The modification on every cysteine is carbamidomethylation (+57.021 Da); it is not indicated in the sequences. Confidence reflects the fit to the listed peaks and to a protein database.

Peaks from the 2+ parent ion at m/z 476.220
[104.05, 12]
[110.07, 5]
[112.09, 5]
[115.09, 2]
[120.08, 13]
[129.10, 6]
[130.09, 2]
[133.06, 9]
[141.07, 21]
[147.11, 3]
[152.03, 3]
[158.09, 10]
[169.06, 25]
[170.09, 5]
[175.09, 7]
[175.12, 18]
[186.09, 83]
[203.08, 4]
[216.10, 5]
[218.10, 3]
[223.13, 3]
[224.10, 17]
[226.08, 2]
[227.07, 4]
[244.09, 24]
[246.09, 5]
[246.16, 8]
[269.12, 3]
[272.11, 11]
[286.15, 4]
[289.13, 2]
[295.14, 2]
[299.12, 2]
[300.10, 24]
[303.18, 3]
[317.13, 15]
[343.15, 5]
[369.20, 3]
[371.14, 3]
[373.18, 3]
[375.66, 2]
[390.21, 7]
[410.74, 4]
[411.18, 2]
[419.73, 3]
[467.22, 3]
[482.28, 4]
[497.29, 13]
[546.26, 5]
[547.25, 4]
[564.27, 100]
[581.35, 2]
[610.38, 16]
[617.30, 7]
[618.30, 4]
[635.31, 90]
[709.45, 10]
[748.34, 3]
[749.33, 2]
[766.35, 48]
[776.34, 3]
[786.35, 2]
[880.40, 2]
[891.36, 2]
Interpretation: ANMASSSQR (very strong, 99%)
Molecular formula: C35H62N14O15S
Bond coverage: 7 of 8
From protein: Centrin-2 (CETN2, P41208)
Protein positions: 8-16
Measured neutral mass: 950.425 Da
Stretches of unproven order: none
Assignments: 104.05: M immonium, 112.09: R-NH3 immonium, 158.09: a2, 169.06: b2-NH3, 175.09: internal MA-CO, 175.12: y1, 186.09: b2, 203.08: internal MA, 216.10: internal SQ, 218.10: internal NM-CO, 246.09: internal NM, 286.15: y2-NH3, 289.13: a3, 299.12: b3-H2O, 300.10: b3-NH3, 303.18: y2, 317.13: b3, 371.14: b4-NH3, 390.21: y3, 467.22: precursor-H2O^2, 546.26: y5-H2O, 547.25: y5-NH3, 564.27: y5, 617.30: y6-H2O, 635.31: y6, 748.34: y7-H2O, 766.35: y7, 880.40: y8

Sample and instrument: The sample was taken from Homo sapiens. Experimental condition: material: cell line; strain: SKOV3IP1. Protein cleavage by trypsin. The technique used to fragment the peptides was HCD.